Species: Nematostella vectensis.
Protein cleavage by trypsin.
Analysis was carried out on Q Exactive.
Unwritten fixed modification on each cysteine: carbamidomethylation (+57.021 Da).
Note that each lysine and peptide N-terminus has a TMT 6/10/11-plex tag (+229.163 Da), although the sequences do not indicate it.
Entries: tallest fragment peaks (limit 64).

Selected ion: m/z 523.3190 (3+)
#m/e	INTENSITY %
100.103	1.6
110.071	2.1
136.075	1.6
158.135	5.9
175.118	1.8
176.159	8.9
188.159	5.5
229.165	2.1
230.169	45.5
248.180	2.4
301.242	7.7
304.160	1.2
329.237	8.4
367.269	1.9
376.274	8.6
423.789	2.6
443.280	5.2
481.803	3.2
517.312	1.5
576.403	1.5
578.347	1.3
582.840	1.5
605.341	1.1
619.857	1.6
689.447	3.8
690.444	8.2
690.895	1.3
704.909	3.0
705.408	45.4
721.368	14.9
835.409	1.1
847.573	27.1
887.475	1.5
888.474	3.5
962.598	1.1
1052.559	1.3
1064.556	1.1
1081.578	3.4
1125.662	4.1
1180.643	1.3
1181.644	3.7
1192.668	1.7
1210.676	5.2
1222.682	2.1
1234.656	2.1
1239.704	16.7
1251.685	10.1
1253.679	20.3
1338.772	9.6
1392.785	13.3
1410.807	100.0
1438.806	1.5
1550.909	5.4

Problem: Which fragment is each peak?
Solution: 136.075: imm Y; 230.169: whole tag; 301.242: a1; 329.237: b1; 367.269: y2²⁺; 376.274: y1; 443.280: b2; 481.803: y4²⁺; 517.312: prec-H2O³⁺; 578.347: a3; 721.368: b4; 835.409: b5; 847.573: y3; 962.598: y4; 1125.662: y5; 1192.668: b6; 1222.682: y6-NH3; 1239.704: y6

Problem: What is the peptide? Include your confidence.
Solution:
- VNYDNKK (prob. 99%)

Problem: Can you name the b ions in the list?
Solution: b1, b2, b4, b5 and b6.

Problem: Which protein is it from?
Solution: BIG2 domain-containing protein (NEMVEDRAFT_v1g243793, A7S9N9), residues 1229 to 1235.

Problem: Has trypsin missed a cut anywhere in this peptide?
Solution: The chain stayed uncut after K6, which makes 1.